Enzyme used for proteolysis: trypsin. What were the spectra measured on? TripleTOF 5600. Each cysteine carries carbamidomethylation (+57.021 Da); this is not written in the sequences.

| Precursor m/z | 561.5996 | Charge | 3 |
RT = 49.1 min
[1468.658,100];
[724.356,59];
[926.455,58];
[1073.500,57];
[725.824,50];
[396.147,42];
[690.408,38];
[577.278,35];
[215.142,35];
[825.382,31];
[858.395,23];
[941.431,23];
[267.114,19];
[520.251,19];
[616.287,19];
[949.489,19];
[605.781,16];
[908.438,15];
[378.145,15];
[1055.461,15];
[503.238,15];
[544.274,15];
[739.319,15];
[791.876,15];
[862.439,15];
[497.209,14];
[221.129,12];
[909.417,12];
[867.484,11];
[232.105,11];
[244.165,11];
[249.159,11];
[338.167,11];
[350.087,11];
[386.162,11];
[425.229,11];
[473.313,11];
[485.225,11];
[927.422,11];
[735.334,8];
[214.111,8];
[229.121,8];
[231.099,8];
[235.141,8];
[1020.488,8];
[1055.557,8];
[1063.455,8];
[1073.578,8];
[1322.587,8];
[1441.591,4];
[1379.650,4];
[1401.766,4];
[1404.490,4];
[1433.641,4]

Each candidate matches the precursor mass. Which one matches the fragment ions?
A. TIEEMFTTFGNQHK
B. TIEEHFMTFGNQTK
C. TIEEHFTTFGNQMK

Best fit: C
b and y ions that find a matching peak: 3 for A, 5 for B and 10 for C.

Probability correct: 99%
Labelled peaks: y4+ at 520.251, y5+ at 577.278, y6+ at 724.356, y7+ at 825.382, y8+ at 926.455, y9+ at 1073.500, y10++ at 605.781, y12+ at 1468.658, b2+ at 215.142, b7+ at 858.395, y4-NH3+ at 503.238, y8-H2O+ at 908.438, y8-NH3+ at 909.417, y11-NH3+ at 1322.587, y12-H2O++ at 725.824, b8-H2O+ at 941.431